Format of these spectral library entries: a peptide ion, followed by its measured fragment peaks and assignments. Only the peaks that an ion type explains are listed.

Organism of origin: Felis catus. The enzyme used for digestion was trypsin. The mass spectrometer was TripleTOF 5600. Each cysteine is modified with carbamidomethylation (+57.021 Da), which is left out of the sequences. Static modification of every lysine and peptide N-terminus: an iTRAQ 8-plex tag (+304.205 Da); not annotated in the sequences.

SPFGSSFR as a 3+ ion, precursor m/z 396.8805
158.094	262	y1-17
175.120	368	y1
305.160	146	y2-17
322.185	60	y2
364.252	101	a1
391.216	53	y3-18
392.245	999	b1
409.215	73	y3
461.309	146	a2
479.230	60	y4-17
489.304	80	b2
496.253	133	y4
535.253	46	y5-18
553.273	757	y5
608.372	33	a3
636.368	88	b3
682.331	46	y6-18
683.320	110	y6-17
700.351	266	y6
797.403	43	y7
Certainty: firm

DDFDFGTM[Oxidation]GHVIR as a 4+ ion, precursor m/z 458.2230
110.072	208	Imm-H
158.092	54	y1-17
175.120	385	y1
271.177	129	y2-17
288.207	217	y2
294.158	146	int. GHV
305.212	62	tag ion
387.271	365	y3
420.236	580	b1
507.275	42	a2
517.259	45	y9^2+
524.332	362	y4
535.260	999	b2
581.346	770	y5
654.349	51	a3
728.390	94	y6
765.435	48	y7-64
822.453	216	y8-64
Certainty: firm